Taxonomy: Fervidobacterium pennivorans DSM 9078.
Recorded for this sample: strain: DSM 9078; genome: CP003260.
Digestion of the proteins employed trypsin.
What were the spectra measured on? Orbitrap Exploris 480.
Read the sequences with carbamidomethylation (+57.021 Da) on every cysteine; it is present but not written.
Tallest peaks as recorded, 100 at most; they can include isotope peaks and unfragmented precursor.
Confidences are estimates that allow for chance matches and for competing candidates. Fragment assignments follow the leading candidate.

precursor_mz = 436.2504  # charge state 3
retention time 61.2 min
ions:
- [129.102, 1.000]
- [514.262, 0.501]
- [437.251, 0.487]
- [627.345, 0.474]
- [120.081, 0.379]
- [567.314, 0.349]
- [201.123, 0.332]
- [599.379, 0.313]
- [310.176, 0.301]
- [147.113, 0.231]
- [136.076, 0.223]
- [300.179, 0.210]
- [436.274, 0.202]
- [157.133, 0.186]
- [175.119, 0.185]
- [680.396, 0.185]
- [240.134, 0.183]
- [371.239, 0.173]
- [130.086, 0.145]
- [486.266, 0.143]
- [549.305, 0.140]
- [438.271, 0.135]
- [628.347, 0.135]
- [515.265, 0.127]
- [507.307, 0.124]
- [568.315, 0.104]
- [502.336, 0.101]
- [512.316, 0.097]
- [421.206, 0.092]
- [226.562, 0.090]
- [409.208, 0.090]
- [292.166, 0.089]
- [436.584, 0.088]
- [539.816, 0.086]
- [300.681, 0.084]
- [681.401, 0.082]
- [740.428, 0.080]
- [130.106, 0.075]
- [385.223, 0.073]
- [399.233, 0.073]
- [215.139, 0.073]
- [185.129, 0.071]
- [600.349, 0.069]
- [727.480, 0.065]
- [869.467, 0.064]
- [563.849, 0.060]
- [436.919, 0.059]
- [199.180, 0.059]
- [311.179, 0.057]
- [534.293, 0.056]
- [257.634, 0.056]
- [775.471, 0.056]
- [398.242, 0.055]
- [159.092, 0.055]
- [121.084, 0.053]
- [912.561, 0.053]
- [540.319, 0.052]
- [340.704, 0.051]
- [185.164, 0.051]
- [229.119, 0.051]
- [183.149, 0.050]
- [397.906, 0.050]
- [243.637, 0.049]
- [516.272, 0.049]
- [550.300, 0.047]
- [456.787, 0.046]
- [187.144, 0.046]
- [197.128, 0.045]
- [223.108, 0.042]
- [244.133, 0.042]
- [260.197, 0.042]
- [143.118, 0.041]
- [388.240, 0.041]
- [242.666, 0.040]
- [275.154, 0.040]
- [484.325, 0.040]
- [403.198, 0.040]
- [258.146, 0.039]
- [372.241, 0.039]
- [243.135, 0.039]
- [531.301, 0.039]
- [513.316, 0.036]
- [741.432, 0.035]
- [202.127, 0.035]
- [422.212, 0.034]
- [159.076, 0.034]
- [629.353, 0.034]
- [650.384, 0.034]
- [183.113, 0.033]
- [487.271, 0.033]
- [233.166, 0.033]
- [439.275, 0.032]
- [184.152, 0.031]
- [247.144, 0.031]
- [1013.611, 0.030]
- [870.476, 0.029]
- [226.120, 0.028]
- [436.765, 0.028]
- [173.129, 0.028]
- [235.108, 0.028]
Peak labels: y1 at 147.113, y2 at 310.176, y3 at 438.271, y4 at 567.314, y5 at 680.396, y5 2+ at 340.704, y8 2+ at 539.816, y9 3+ at 397.906, b2 at 229.119, b3 at 385.223, b4 at 514.262, b4 2+ at 257.634, b5 at 627.345, b6 at 740.428, b7 at 869.467, y1-H2O at 129.102, y1-NH3 at 130.086, y2-H2O at 292.166, y4-H2O at 549.305, y4-H2O 2+ at 275.154, y6-H2O at 775.471, y6-H2O 2+ at 388.240, y8-NH3 2+ at 531.301, a2 at 201.123, a4 at 486.266, int. IRE at 399.233, int. EKY-H2O at 403.198, int. EKY at 421.206, int. IREI at 512.316, int. LEKY at 534.293, Imm-Y at 136.076, y1-H2O isotope at 130.106, a2 isotope at 202.127, y2 isotope at 311.179, y9 3+ isotope at 398.242, int. EKY isotope at 422.212, y3 isotope at 439.275, a4 isotope at 487.271, int. IREI isotope at 513.316, b4 isotope at 515.265, b4 2nd isotope at 516.272, y8 2+ isotope at 540.319, y4 isotope at 568.315, b5 isotope at 628.347, b5 2nd isotope at 629.353, y5 isotope at 681.401, b6 isotope at 741.432, b7 isotope at 870.476
Proposed peptides: {"DIREILEKYK": "secure"}
Elemental formula: C59H99N15O18; Theoretical neutral mass: 1305.7293 Da; Precursor error: +0.1 ppm; Explained intensity: 58%; Backbone bonds with an ion: 9 of 9; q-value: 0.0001; Source protein: HD superfamily phosphohydrolase (Ferpe_1463, H9UDD9); Organism: Fervidobacterium pennivorans